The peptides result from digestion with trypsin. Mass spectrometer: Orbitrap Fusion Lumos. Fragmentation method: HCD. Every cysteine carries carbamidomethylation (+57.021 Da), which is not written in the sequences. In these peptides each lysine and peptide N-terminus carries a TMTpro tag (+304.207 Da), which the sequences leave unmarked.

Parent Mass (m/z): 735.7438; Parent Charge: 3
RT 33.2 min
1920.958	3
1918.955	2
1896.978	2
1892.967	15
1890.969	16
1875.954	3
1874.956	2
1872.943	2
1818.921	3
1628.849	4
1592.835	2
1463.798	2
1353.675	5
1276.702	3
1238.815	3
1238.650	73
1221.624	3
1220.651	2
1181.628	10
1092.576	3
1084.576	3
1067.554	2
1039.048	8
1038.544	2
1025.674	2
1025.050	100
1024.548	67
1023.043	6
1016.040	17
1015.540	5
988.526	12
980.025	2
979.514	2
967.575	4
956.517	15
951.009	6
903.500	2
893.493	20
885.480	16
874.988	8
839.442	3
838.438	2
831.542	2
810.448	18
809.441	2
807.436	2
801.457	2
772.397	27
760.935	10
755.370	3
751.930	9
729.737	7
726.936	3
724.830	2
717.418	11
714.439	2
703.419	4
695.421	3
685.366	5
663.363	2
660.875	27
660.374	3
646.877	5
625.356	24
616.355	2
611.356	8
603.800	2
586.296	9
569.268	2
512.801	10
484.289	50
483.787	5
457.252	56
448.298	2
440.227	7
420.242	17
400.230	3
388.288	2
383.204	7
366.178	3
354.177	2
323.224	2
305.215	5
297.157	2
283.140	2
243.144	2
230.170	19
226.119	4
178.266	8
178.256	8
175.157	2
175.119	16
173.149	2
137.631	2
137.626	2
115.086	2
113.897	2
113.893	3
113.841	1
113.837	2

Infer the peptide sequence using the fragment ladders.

Precursor (3+) at m/z 735.7438: neutral mass 2204.210 Da.

Reading from the C-terminal end, the y series starts at water plus a proton (19.018):
y1 175.119: +156.101 = R
y3 400.230: +225.111 = maybe P + Q; order not shown
y4 457.252: +57.022 = G
y5 586.296: +129.044 = E
y6 685.366: +99.070 = V
y7 772.397: +87.031 = S
y8 885.480: +113.083 = L/I
y9 956.517: +71.037 = A
y10 1084.576: +128.059 = Q
y11 1181.628: +97.052 = P
y12 1238.650: +57.022 = G
y13 1353.675: +115.025 = D
Remaining mass between the last y ion and MH+: 851.54 = maybe D + K(+304.21), after taking off the terminal +304.21; order not shown

The b series is read from the N-terminus and starts from a proton (1.007):
b1 420.242: +419.235 = D with the terminal +304.21
b3 967.575: +547.333 = maybe D + K(+304.21); order not shown

Joining the ladders at b 420.242 and y 1353.675: 432.31 = K(+304.21)

Together the steps give DKDGPQALSVEG[gap 225.111]R, with each open stretch written as its mass. Mass does not tell L from I, so L stands for either.

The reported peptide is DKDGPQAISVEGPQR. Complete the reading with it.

The gap of 225.111 is PQ, calculated 225.111.
Calculated mass 2204.205 Da; observed 2204.210 Da.

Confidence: 99%
Fragment matches:
175.12 y1
226.12 int. PQ
283.14 int. GPQ
297.16 int. PQA
305.22 whole tag
354.18 int. GPQA
383.20 y3-17
400.23 y3
420.24 b1
440.23 y4-17
457.25 y4
484.29 b3(2+)
512.80 b4(2+)
569.27 y5-17
586.30 y5
616.36 b6-18(2+)
625.36 b6(2+)
660.88 b7(2+)
685.37 y6
717.42 b8(2+)
729.74 precursor-18(3+)
751.93 b9-18(2+)
755.37 y7-17
760.94 b9(2+)
772.40 y7
801.46 b10-18(2+)
874.99 b11(2+)
885.48 y8
893.49 y14(2+)
903.50 b12(2+)
956.52 y9
967.58 b3
1067.55 y10-17
1084.58 y10
1181.63 y11
1221.62 y12-17
1238.65 y12
1353.68 y13